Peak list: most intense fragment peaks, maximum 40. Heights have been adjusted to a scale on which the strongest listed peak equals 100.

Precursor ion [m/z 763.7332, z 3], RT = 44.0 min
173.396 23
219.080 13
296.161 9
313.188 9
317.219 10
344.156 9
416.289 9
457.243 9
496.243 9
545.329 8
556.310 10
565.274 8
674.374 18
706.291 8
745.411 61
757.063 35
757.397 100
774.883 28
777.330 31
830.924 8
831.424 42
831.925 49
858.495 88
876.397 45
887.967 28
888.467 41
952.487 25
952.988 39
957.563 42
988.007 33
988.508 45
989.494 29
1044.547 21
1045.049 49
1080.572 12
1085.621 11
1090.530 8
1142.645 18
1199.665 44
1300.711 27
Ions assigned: y3 (317.22), y4 (416.29), y5 (545.33), y6 (674.37), y7 (745.41), y8 (858.50), y9 (957.56), y10 (1085.62), y11 (1142.65), y12 (1199.67), y13 (1300.71), b2 (219.08), b6 (706.29), b7 (777.33), b8 (876.40), b10 (1090.53), internal TGGQ (344.16)
Ranked matches:
* AM[+15.9949]LQDMAVLTGGQVIAEEVGLK (high, 90%)
* AMLQDM[+15.9949]AVLTGGQVIAEEVGLK (very low, 5%)
The doubt is over which residue is modified.
Elemental formula: C98H169N25O33S2
Mass error: +0.9 ppm
Matched intensity: 40%
Bonds covered: 15 of 21
Residues whose order the peaks leave open: A1-M2, L3-M6, G20-K22

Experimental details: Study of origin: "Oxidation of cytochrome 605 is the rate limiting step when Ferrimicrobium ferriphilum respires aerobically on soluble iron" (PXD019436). The sample originates from Ferrimicrobium acidiphilum DSM 19497. Sample conditions: run type: fraction series; strain: DSM 19497; material: cells; fraction: basic reverse phase fraction 11. The protease used was trypsin. Instrument: Orbitrap Fusion (fragmentation by HCD).